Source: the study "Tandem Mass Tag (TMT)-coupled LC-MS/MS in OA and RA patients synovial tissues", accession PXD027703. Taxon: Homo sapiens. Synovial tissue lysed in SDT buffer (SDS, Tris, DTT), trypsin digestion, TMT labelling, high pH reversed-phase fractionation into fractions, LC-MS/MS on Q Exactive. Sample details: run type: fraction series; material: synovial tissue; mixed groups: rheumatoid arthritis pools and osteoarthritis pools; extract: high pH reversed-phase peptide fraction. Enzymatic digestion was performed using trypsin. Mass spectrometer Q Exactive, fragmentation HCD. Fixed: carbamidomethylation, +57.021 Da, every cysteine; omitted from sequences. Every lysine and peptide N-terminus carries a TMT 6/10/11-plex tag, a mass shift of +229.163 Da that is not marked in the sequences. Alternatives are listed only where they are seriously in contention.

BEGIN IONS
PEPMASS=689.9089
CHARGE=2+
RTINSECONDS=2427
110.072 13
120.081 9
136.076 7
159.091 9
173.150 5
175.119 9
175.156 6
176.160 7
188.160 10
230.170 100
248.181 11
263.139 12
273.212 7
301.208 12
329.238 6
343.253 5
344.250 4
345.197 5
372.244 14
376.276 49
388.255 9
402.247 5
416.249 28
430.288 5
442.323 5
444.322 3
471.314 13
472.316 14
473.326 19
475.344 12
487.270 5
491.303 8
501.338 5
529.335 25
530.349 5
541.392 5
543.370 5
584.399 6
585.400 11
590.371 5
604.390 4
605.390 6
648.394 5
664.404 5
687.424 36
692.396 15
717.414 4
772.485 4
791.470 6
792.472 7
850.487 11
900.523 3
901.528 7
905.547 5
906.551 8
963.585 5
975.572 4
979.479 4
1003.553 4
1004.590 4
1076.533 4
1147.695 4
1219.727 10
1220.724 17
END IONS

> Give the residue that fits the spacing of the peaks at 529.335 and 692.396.
Delta = 163.061; match: tyrosine (Y) (residue mass 163.063).

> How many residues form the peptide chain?
7 residues.

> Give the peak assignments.
ion	m/z
y_1	376.276
y_2	491.303
y_3	590.371
y_4	687.424
y_5	850.487
b_1	416.249
b_2	529.335
b_3	692.396
b_6	1003.553
a_1	388.255
a_2	501.338
a_3	664.404
Y immonium	136.076
W immonium	159.091
whole tag	230.170

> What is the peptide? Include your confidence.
{"WLYPVDK": "near certain, 99%"}